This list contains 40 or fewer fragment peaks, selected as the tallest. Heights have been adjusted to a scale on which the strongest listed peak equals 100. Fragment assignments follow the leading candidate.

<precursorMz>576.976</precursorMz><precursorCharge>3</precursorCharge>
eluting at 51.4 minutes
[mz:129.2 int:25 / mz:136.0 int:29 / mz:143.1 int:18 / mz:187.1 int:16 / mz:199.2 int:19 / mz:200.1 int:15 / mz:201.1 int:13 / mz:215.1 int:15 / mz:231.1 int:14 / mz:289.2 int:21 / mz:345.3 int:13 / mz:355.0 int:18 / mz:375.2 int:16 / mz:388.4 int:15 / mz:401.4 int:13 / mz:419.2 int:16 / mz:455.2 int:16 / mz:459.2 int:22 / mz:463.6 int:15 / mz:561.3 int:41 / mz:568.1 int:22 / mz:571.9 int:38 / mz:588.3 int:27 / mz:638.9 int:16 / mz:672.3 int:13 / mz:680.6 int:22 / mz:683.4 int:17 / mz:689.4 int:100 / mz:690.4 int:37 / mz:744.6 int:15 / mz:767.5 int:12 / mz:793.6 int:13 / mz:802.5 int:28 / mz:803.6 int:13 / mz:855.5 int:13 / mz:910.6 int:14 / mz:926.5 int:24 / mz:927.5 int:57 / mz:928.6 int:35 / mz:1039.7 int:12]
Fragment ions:
ion	m/z
y1-H2O	129.2
a2	215.1
y3	289.2
y7^2	345.3
y4	388.4
y5 or y9^2	459.2
y6	588.3
y7-NH3	672.3
y7	689.4
y7 13C	690.4
y8	802.5
y8 13C	803.6
b8	927.5
b8 13C	928.6
Top candidate: ELRAQVDDLTEAVAAK
Probability correct: 90%
Lower-ranked matches: none in contention
Bonds covered: 5 of 15 | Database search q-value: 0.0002 | From protein: Golgin subfamily A member 5 (Golga5, Q9QYE6) | Protein's organism: Mus musculus | Neutral mass: 1727.906 Da

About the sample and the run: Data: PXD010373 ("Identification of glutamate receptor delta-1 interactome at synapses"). Species of origin: Mus musculus. The sample: strain: Swiss; material: brain synaptic membrane fraction; time: postnatal day 15; extract: immunoprecipitation, on-bead tryptic digest. The peptides result from digestion with trypsin. MS/MS on Orbitrap Fusion Lumos, fragmentation by HCD. Fragment m/z values are accurate only to about 0.5.